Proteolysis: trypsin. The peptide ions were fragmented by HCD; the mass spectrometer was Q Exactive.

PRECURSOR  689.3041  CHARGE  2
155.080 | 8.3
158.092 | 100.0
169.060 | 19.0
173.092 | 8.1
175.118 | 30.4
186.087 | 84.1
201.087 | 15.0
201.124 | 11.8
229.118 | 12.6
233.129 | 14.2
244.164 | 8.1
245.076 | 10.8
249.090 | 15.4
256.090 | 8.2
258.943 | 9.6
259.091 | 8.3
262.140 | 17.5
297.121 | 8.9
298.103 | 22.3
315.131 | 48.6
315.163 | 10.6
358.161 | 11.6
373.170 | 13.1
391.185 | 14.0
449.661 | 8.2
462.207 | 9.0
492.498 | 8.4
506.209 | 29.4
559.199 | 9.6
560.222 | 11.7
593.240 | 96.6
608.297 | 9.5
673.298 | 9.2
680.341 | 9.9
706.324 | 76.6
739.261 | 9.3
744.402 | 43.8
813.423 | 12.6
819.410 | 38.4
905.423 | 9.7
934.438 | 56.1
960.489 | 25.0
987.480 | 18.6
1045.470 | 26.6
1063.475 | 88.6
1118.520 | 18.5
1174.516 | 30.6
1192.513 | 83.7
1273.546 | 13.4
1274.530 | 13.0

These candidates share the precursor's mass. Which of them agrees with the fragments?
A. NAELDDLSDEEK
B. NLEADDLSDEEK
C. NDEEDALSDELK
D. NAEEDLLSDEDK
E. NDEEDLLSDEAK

NAEEDLLSDEDK, choice D. Matched b and y ions per candidate: 4 for A, 0 for B, 0 for C, 12 for D and 0 for E.

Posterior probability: 0.99
Ions assigned: 158.09 (a2+), 169.06 (b2-NH3+), 173.09 (int AE-CO), 186.09 (b2+), 201.09 (int AE), 201.12 (int LS), 229.12 (int DL), 245.08 (int ED), 259.09 (int EE), 262.14 (y2+), 297.12 (b3-H2O+), 298.10 (b3-NH3+), 315.13 (b3+), 358.16 (int EDL), 373.17 (y3-H2O+), 391.19 (y3+), 506.21 (y4+), 559.20 (b5+), 593.24 (y5+), 706.32 (y6+), 819.41 (y7+), 934.44 (y8+), 1045.47 (y9-H2O+), 1063.48 (y9+), 1174.52 (y10-H2O+), 1192.51 (y10+)